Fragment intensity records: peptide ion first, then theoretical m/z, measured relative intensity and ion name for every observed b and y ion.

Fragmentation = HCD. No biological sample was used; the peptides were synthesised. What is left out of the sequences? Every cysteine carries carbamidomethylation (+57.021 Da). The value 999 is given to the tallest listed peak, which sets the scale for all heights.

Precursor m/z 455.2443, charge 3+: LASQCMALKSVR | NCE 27
(175.1190 60) "y1"
(185.1284 190) "b2"
(274.1874 10) "y2"
(361.2194 90) "y3"
(402.7416 10) "y7++"
(482.7570 190) "y8++"
(489.3144 90) "y4"
(545.7728 60) "b10++"
(546.7863 80) "y9++"
(590.3022 999) "y10++"
(595.3070 40) "b11++"
(602.3984 70) "y5"
(625.8209 609) "y11++"
(673.4355 110) "y6"
(804.4760 100) "y7"
(964.5067 150) "y8"

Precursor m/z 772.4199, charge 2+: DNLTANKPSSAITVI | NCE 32
(132.1019 140) "y1"
(230.0771 999) "b2"
(231.1703 519) "y2"
(332.2180 110) "y3"
(343.1612 410) "b3"
(444.2089 280) "b4"
(515.2460 40) "b5"
(550.2725 100) "b11++"
(629.2889 80) "b6"
(657.3384 160) "b13++"
(714.9065 110) "y14++"
(757.3839 120) "b7"
(787.4560 60) "y8"
(1028.5007 60) "b10"
(1099.5378 260) "b11"
(1201.6787 50) "y12"
(1212.6219 90) "b12"
(1313.6696 80) "b13"

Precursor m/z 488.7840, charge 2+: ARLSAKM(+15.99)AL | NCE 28
(132.1019 40) "y1"
(203.1390 120) "y2"
(228.1455 50) "b2"
(314.2005 10) "b6++"
(341.2296 20) "b3"
(350.1744 140) "y3"
(387.7182 270) "b7++"
(423.2367 719) "b8++"
(428.2616 40) "b4"
(478.2694 30) "y4"
(499.2987 140) "b5"
(549.3065 10) "y5"
(627.3937 999) "b6"
(636.3385 20) "y6"
(749.4226 30) "y7"
(774.4291 80) "b7"

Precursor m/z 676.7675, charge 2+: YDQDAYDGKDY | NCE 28
(182.0812 300) "y1"
(279.0975 999) "b2"
(297.1081 370) "y2"
(380.6610 40) "y6++"
(407.1561 360) "b3"
(416.1796 250) "y7++"
(425.2031 200) "y3"
(482.2245 839) "y4"
(522.1830 420) "b4"
(528.7171 569) "b9++"
(537.7224 220) "y9++"
(586.2305 130) "b10++"
(593.2202 320) "b5"
(595.2358 30) "y10++"
(597.2515 939) "y5"
(756.2835 70) "b6"
(760.3148 909) "y6"
(831.3519 599) "y7"
(871.3104 60) "b7"
(946.3788 679) "y8"
(1056.4269 120) "b9"
(1074.4375 300) "y9"
(1171.4539 160) "b10"
(1189.4644 440) "y10"

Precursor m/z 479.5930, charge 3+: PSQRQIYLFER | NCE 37
(175.1190 410) "y1"
(185.0921 40) "b2"
(226.1186 30) "y3++"
(235.1295 30) "b4++"
(299.1588 210) "b5++"
(304.1616 70) "y2"
(355.7008 50) "b6++"
(437.2325 10) "b7++"
(451.2299 300) "y3"
(469.2518 90) "b4"
(562.8142 50) "y8++"
(564.3140 360) "y4"
(597.3104 200) "b5"
(626.8435 150) "y9++"
(670.3595 999) "y10++"
(710.3944 100) "b6"
(727.3774 330) "y5"
(840.4614 90) "y6"
(873.4577 40) "b7"
(968.5200 100) "y7"

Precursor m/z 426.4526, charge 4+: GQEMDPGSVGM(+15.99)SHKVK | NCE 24
(147.1128 353) "y1"
(186.0873 529) "b2"
(246.1812 59) "y2"
(301.1690 118) "y8+++"
(315.1299 294) "b3"
(381.5378 999) "y11+++"
(401.7156 881) "y7++"
(419.8800 294) "y12+++"
(451.2498 529) "y8++"
(494.7658 940) "y9++"
(523.2766 940) "y10++"
(561.1973 470) "b5"
(571.8030 881) "y11++"
(598.3671 118) "y5"
(629.3165 118) "y12++"
(715.2715 176) "b7"
(802.4240 118) "y7"

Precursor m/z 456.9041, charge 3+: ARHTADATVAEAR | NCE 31
(175.1190 130) "y1"
(183.1059 30) "b3++"
(228.1455 40) "b2"
(233.6297 120) "b4++"
(246.1561 350) "y2"
(269.1483 60) "b5++"
(273.1557 30) "y5++"
(323.6796 10) "y6++"
(326.6617 689) "b6++"
(362.1803 300) "b7++"
(365.2044 90) "b3"
(375.1987 220) "y3"
(412.7041 140) "b8++"
(446.2358 999) "y4"
(462.2383 10) "b9++"
(466.2521 40) "b4"
(537.2892 80) "b5"
(545.3042 509) "y5"
(571.2834 10) "y11++"
(597.7968 20) "b12++"
(646.3519 250) "y6"
(652.3162 310) "b6"
(717.3890 120) "y7"
(723.3533 200) "b7"
(824.4009 140) "b8"
(832.4159 120) "y8"
(903.4531 20) "y9"
(923.4694 20) "b9"

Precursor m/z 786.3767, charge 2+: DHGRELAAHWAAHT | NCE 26
(253.0931 20) "b2"
(257.1244 220) "y2"
(328.1616 100) "y3"
(399.1987 90) "y4"
(466.2157 30) "b4"
(494.2414 20) "b9++"
(585.2780 90) "y5"
(587.2811 50) "b10++"
(622.7996 110) "b11++"
(658.3182 270) "b12++"
(660.3338 50) "y12++"
(708.3423 30) "b6"
(722.3369 50) "y6"
(726.8476 480) "b13++"
(728.8633 999) "y13++"
(779.3795 40) "b7"
(793.3740 30) "y7"
(850.4166 70) "b8"
(864.4111 20) "y8"
(987.4755 100) "b9"
(1173.5548 80) "b10"
(1244.5919 80) "b11"
(1315.6290 130) "b12"